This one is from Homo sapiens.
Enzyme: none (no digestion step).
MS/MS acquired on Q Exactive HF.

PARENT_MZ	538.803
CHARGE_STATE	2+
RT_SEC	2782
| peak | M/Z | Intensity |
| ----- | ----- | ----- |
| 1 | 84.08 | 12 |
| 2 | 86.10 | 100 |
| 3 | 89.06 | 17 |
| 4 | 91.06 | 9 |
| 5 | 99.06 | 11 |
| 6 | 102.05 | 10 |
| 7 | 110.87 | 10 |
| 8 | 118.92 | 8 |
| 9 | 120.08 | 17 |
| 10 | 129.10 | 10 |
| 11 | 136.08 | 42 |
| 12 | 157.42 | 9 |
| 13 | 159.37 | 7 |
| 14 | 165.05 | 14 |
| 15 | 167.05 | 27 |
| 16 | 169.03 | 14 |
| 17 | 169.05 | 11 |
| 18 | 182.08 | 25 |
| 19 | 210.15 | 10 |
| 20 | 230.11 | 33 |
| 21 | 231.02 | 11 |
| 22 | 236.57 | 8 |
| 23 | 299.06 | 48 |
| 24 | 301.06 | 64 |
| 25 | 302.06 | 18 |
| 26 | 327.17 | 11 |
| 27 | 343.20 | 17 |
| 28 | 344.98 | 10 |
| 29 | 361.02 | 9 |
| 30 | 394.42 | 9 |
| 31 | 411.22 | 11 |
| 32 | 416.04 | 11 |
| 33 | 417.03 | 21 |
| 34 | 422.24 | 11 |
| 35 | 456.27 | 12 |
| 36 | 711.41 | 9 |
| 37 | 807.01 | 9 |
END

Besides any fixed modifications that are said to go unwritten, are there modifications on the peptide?
No modification to report.

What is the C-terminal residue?
Tyrosine, written Y.

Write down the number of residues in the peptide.
Number of residues: 10.

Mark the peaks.
m/z 86.10: imm L/I
m/z 136.08: imm Y
m/z 182.08: y1+
m/z 230.11: b2+
m/z 327.17: internal-PGTA
m/z 343.20: b3+
m/z 456.27: b4+

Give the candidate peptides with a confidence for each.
{"TQIIPGTALY": "99%"}

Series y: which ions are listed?
y1.